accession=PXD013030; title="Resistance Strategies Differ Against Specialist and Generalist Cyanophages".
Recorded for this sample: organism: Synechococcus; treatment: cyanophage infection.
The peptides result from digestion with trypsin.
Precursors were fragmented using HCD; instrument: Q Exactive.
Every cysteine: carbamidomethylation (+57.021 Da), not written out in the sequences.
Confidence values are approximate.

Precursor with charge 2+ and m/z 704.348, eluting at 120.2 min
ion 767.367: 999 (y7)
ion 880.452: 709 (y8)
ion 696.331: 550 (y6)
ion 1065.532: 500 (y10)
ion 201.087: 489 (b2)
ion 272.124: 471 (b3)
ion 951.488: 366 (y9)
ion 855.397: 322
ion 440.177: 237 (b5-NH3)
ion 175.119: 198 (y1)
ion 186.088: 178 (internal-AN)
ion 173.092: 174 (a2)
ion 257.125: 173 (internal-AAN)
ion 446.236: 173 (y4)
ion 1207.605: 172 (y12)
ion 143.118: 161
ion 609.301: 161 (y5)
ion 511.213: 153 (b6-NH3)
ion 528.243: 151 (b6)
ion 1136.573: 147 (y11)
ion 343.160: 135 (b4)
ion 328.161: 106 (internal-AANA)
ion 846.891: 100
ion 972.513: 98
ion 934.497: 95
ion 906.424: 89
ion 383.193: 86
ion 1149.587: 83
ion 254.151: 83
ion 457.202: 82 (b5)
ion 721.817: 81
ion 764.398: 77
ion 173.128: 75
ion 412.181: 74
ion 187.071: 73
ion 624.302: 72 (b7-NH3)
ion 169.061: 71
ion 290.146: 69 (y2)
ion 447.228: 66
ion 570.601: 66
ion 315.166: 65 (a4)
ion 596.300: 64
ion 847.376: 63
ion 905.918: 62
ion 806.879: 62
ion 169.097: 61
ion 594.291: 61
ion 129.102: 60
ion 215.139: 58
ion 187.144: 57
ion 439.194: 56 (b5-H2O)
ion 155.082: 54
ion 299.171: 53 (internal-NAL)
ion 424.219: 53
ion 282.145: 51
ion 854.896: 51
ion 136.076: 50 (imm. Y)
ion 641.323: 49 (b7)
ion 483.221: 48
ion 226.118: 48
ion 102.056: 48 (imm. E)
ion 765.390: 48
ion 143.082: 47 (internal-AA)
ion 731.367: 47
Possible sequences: {"AEAANALASYGVDR": "99%"}
Elemental formula: C59H94N18O22
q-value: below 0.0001
Measured neutral mass: 1406.681 Da
Residues the ladder does not order: A1-E2, G11-V12